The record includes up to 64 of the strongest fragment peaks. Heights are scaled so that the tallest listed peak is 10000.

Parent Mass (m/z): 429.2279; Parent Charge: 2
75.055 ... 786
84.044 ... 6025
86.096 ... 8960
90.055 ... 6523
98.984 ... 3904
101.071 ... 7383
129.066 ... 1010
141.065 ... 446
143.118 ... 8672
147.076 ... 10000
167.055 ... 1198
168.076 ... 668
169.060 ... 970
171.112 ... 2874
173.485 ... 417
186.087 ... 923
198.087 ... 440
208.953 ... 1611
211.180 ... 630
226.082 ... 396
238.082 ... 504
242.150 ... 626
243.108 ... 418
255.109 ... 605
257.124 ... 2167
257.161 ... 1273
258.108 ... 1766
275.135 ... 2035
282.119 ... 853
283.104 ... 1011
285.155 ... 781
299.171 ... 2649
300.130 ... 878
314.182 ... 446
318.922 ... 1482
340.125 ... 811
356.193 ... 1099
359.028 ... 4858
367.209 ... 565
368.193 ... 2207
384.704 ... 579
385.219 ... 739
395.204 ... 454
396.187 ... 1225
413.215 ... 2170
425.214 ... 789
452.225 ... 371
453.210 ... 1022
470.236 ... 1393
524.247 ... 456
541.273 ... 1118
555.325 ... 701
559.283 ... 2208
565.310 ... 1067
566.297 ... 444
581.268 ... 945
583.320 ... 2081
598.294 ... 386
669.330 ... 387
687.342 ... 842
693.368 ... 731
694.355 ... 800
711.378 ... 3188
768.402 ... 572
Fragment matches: 90.055 is y_1, 147.076 is y_2, 275.135 is y_3, 559.283 is y_7, 687.342 is y_8, 171.112 is b_2, 299.171 is b_3, 356.193 is b_4, 413.215 is b_5, 470.236 is b_6, 583.320 is b_7, 711.378 is b_8, 768.402 is b_9, 129.066 is y_2-H2O, 257.124 is y_3-H2O, 258.108 is y_3-NH3, 395.204 is b_5-H2O, 396.187 is b_5-NH3, 452.225 is b_6-H2O, 453.210 is b_6-NH3, 565.310 is b_7-H2O, 566.297 is b_7-NH3, 693.368 is b_8-H2O, 694.355 is b_8-NH3, 143.118 is a_2, 385.219 is a_5, 555.325 is a_7, 186.087 is int. QG, 242.150 is int. IQ, 243.108 is int. QGG, 285.155 is int. GGGI, 300.130 is int. QGGG, 84.044 is imm Q-NH3, 86.096 is imm L/I, 101.071 is imm Q
Candidates, best first:
1) GIQGGGIQGA 0.99
Modifications: none
Elemental formula: C35H60N12O13
Precursor error: +1.1 ppm
Explained intensity: 73%
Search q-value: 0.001
Taxon: Homo sapiens
Precursor neutral mass: 856.441 Da
Residues whose order the peaks leave open: G1-I2

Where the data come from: Sample organism: Homo sapiens. Sample details: run type: fraction series; strain: SK-N-MC expressing HLA-A*02:01; material: cells; health: Ewing sarcoma; treatment: interferon gamma; dose: 100 IU/mL; time: 24 h; extract: HLA class I peptides (bb7.2 immunoprecipitation); fraction: 10. Sample preparation did not include digestion with a protease. Mass spectrometer: Orbitrap Fusion. Fragmentation method: HCD.